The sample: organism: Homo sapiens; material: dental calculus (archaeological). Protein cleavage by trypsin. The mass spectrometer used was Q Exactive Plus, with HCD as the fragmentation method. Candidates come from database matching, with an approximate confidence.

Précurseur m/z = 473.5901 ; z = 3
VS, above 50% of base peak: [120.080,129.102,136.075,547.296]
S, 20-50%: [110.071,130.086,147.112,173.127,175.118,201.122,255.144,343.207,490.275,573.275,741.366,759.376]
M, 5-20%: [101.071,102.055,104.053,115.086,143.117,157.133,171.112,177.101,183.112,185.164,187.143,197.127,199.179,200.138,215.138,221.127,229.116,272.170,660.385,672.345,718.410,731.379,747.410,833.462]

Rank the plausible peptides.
{"ADRVMVSIGFAPR": "99%"}

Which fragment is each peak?
175.118 is y1 +R; 272.170 is y2 +P; 343.207 is y3 +A; 490.275 is y4 +F; 547.296 is y5 +G; 660.385 is y6 +I; 747.410 is y7 +S; 573.275 is b5; 672.345 is b6 +V; 759.376 is b7 +S; 255.144 is y2-NH3; 741.366 is b7-H2O; 731.379 is a7; 143.117 is int. IG-CO; 171.112 is int. IG; 173.127 is int. SI-CO; 183.112 is int. SI-H2O; 201.122 is int. SI; 104.053 is immonium M; 120.080 is immonium F